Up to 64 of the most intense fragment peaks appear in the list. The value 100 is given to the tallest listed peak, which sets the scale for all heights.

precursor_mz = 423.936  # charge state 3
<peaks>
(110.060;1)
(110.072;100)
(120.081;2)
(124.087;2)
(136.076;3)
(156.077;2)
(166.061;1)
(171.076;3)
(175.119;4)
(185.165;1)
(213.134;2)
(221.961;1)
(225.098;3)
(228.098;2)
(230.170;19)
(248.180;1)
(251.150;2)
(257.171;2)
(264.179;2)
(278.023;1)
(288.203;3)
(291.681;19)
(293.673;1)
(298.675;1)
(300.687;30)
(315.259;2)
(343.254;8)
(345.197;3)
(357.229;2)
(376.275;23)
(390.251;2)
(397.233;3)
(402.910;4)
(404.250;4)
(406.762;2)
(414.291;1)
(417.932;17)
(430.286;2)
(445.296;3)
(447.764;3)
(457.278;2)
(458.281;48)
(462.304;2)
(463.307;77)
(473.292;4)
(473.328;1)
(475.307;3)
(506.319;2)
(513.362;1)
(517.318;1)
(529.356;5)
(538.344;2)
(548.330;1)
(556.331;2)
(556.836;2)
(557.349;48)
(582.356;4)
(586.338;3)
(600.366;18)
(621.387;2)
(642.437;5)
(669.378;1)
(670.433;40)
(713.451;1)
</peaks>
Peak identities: H immonium 110.072, y2 463.307, b2 458.281, b3 557.349, b4 670.433, y3^2 300.687, y1 376.275, intact tag 230.170, y3-H2O^2 291.681, y3 600.366, prec-H2O^3 417.932, b1 343.254, a4 642.437, a3 529.356, b5^2 404.250, y3-H2O 582.356, y2-H2O 445.296, b6^2 447.764, internal-HS 225.098, internal-LH 251.150, a1 315.259, y5^2 406.762, a2 430.286, y4^2 357.229, y4 713.451
Call: [TMT6plex]-LDVLHSK[TMT6plex]
Est. probability: 99%
Could also be: nothing close
Modifications: a TMT 6/10/11-plex tag on the N-terminus and a TMT 6/10/11-plex tag on K7; Backbone bonds with an ion: 6 of 6; Species: Oceanidesulfovibrio marinus; Observed mass: 1268.786 Da

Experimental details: The material is from Oceanidesulfovibrio marinus. Recorded for this sample: run type: fraction series; strain: CS1; material: cells. Peptides were produced with trypsin as the protease. Fragmentation: HCD; instrument: Q Exactive Plus.